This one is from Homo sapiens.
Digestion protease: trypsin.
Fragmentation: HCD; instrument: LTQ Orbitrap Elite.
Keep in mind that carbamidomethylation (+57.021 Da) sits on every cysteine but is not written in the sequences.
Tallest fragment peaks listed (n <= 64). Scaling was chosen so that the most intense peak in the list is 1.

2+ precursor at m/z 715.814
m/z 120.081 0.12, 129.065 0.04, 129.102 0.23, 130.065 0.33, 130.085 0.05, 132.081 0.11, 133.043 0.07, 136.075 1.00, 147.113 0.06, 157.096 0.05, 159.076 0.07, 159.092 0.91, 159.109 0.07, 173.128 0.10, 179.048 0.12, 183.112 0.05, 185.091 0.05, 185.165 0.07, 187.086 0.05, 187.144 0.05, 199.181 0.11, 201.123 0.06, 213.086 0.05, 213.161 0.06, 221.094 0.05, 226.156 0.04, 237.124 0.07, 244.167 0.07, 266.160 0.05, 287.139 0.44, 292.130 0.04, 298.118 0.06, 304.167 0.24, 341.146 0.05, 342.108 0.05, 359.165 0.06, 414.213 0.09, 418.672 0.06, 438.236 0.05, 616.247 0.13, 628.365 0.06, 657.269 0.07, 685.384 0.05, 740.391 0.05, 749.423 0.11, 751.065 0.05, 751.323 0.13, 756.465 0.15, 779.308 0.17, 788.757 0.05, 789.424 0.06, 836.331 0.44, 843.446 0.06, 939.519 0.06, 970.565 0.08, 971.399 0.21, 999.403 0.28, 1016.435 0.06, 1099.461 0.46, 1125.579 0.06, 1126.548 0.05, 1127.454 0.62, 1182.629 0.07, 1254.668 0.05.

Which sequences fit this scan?
1. DRSPCYGYQWV (confidence 99%)

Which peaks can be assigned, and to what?
136.075 is immonium Y, 159.092 is immonium W, 1127.454 is b9+, 1099.461 is a9+, 836.331 is b7+, 999.403 is b8+, 304.167 is y2+, 971.399 is a8+, 779.308 is b6+, 616.247 is b5+, 414.213 is y3-H2O+, 133.043 is immonium C(cam), 657.269 is b10++, 359.165 is b3+, 418.672 is b7++, 185.091 is internal SP, 157.096 is internal SP-CO, 292.130 is internal YQ

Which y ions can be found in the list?
y2.

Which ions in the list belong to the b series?
b3, b5, b6, b7, b8, b9 and b10.

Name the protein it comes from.
Alpha-2-macroglobulin (A2M, P01023), residues 427 to 437.